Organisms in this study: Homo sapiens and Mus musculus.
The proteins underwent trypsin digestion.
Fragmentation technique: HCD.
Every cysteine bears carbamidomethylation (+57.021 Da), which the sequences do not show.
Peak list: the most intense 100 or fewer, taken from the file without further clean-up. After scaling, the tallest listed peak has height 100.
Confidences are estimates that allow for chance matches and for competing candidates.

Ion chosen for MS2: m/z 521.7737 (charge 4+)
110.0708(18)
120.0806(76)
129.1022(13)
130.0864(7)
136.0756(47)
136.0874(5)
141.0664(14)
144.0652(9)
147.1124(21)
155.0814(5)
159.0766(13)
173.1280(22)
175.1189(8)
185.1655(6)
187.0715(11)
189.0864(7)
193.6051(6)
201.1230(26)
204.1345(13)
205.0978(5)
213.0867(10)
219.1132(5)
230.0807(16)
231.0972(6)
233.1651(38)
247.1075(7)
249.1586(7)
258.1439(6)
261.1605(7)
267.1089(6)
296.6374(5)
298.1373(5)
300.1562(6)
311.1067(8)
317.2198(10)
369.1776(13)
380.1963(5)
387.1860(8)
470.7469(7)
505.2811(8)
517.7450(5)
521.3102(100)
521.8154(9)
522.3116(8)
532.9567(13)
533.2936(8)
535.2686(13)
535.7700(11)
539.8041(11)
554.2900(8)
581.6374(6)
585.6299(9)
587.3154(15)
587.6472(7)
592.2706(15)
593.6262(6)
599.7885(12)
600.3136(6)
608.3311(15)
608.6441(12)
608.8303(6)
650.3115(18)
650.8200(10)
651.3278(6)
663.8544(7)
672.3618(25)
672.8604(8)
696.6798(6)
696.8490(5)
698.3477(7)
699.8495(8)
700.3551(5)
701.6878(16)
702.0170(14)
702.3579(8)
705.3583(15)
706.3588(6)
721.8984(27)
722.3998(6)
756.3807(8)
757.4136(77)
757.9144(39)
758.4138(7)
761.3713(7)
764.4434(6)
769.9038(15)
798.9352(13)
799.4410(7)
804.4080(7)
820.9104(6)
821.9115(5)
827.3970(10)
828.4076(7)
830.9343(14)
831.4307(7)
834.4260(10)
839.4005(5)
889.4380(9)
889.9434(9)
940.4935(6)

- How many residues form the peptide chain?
  16 amino acid residues.

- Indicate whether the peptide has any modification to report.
  Yes. Modification(s): oxidation on M4.

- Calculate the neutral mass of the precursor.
  The calculation (m/z − 1.00728) × 4 returns 2083.066 Da.

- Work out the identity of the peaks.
  757.4136  y12^2
120.0806  imm(F)
136.0756  imm(Y)
757.9144  y12^2+i
233.1651  a2
721.8984  y11^2
672.3618  y10^2
110.0708  imm(H)
608.3311  y9^2
830.9343  y13^2
798.9352  y13-CH4SO^2
608.6441  y14^3
539.8041  y8^2
554.2900  y13^3
672.8604  y10^2+i
175.1189  y1
505.2811  y12^3
261.1605  b2
804.4080  b13-H2O^2
831.4307  y13^2+i
663.8544  y10-NH3^2
758.4138  y12^2+2i
799.4410  y13-CH4SO^2+i
608.8303  y9^2+i
722.3998  y11^2+i

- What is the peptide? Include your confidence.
  FIYM[Oxidation]AVQHYIETLQRR
Confidence: high

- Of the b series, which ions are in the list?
  b2.

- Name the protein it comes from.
  Tyrosine-protein phosphatase non-receptor type 11 (PTPN11, Q06124, Homo sapiens), residues 513 to 528; it is shared, with other genes numbering 1.

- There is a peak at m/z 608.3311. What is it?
  The identity of the m/z 608.3311 peak is y9^2: the last 9 residues (HYIETLQRR), charge 2+.